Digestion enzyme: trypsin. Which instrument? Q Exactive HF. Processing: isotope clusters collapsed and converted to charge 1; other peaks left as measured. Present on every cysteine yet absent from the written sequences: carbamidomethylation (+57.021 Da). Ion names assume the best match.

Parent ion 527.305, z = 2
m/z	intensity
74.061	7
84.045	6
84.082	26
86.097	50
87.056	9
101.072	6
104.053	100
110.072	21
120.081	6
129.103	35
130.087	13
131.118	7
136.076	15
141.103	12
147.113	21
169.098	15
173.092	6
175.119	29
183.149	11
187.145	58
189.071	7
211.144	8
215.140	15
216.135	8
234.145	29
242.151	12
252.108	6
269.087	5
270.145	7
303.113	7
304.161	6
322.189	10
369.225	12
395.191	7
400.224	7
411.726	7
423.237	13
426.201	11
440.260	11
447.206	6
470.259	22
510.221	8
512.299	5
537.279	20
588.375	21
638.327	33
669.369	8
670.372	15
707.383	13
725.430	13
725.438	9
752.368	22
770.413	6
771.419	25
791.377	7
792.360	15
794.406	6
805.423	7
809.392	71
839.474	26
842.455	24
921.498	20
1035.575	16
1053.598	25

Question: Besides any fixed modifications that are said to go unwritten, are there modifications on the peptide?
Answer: No modifications to list.

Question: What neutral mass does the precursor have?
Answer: (m/z − 1.00728) × 2 = 1052.595 Da.

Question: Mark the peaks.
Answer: [(147.113, "y1"), (234.145, "y2"), (588.375, "y6"), (725.430, "y7"), (839.474, "y8"), (215.140, "b2"), (707.383, "b7"), (129.103, "y1-H2O"), (130.087, "y1-NH3"), (216.135, "y2-H2O"), (411.726, "y8-NH3++"), (74.061, "a1"), (187.145, "a2"), (242.151, "int GIA"), (84.082, "K-NH3 immonium"), (86.097, "L/I immonium"), (87.056, "N immonium"), (110.072, "H immonium")]

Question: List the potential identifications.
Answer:
1. TLNHGIALSK, high

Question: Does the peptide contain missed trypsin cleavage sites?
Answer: No.

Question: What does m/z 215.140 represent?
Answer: mz=215.140; ion=b2; description=the first 2 residues (TL), charge 1+

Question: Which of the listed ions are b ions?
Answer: b2 and b7.